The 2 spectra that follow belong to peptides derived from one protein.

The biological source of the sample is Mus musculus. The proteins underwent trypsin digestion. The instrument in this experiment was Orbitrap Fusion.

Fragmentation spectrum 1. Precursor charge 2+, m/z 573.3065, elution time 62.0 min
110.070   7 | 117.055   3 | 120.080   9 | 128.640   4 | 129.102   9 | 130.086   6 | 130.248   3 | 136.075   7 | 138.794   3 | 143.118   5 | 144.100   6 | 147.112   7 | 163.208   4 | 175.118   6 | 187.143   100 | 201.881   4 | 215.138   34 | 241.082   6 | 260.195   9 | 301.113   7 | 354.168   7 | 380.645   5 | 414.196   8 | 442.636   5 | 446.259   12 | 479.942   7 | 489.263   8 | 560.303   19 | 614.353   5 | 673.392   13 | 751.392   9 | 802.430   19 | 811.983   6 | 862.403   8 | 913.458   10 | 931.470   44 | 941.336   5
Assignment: TLEELANDIK
Reliability: 99%
Runners-up: none close
Peak annotations:
  129.102 y1-H2O+
  130.086 y1-NH3+
  147.112 y1+
  187.143 a2+
  215.138 b2+
  260.195 y2+
  301.113 int AND
  414.196 int LAND
  489.263 y4+
  560.303 y5+
  673.392 y6+
  802.430 y7+
  913.458 y8-H2O+
  931.470 y8+

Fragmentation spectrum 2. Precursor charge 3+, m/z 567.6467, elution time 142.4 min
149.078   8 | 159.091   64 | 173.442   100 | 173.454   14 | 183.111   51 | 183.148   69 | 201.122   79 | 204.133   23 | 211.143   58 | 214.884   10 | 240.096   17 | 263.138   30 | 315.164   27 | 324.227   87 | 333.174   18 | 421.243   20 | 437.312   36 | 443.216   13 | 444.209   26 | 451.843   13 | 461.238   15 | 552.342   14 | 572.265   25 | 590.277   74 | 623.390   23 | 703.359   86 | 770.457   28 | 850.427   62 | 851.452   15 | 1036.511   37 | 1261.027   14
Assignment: EVPILIWFLEQEGK
Reliability: 99%
Runners-up: none close
Peak annotations:
  159.091 imm(W)
  183.148 int PI-CO
  201.122 a2+
  204.133 y2+
  211.143 int PI
  315.164 y3-H2O+
  324.227 int PIL
  333.174 y3+
  421.243 b4-H2O+
  437.312 int PILI
  444.209 y4-NH3+
  461.238 y4+
  552.342 b5+
  572.265 y5-H2O+
  590.277 y5+
  623.390 int PILIW
  703.359 y6+
  770.457 int PILIWF
  850.427 y7+
  1036.511 y8+

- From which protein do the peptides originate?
  Endothelial cell-selective adhesion molecule (Esam, Q925F2).

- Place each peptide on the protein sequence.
  EVPILIWFLEQEGK (69-82), TLEELANDIK (280-289).

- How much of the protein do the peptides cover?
  Residue count: 24 covered of 394 total (6%).